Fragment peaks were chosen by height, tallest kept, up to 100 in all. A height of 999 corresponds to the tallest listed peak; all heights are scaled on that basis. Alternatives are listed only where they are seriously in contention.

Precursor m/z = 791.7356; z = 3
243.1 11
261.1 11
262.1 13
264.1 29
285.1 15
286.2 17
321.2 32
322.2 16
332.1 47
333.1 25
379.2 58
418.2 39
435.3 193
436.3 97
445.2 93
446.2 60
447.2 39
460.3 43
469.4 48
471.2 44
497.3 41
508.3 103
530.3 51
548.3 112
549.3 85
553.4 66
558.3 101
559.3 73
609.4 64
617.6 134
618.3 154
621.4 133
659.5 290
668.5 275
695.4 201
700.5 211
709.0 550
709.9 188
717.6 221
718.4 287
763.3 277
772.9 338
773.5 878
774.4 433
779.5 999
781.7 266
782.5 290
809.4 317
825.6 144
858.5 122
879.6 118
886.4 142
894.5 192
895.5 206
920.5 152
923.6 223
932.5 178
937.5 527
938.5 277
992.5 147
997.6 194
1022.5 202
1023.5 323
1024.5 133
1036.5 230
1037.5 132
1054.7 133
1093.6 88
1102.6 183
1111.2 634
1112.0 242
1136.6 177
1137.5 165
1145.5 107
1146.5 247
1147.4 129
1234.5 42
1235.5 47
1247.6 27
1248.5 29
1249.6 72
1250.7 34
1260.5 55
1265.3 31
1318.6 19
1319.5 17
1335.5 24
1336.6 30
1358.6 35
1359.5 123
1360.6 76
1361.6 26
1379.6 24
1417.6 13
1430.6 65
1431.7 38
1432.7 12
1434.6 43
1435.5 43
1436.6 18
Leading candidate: HFGEFFNLNQTVQSTIEDIK(+6), strong, 95%
Chemical formula: C101[13C]6H159N27O34
Theoretical neutral mass: 2372.1744 Da
Precursor error: +4.4 ppm
Matched intensity: 24%
Measured neutral mass: 2372.185 Da
Peak identities:
mz,ion
285.1,b2
471.2,b4
618.3,b5
659.5,b11-H2O++
668.5,b11++
709.0,b12-H2O++
772.9,b13-H2O++
781.7,b13++
825.6,b14++
923.6,b16-H2O++
932.5,b16++
992.5,b8
1054.7,b18++
1111.2,b19++
1234.5,b10
1335.5,b11
1434.6,b12
1435.5,b12 iso1

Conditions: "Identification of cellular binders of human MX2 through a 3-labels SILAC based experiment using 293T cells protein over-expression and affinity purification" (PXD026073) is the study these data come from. Derived from Homo sapiens. The sample: strain: 293T; material: cell lysate; extract: streptavidin affinity purification. The peptides result from digestion with trypsin. The mass spectrometer was LTQ Orbitrap Velos. Fragments were measured at unit resolution, so match them within 0.5 m/z.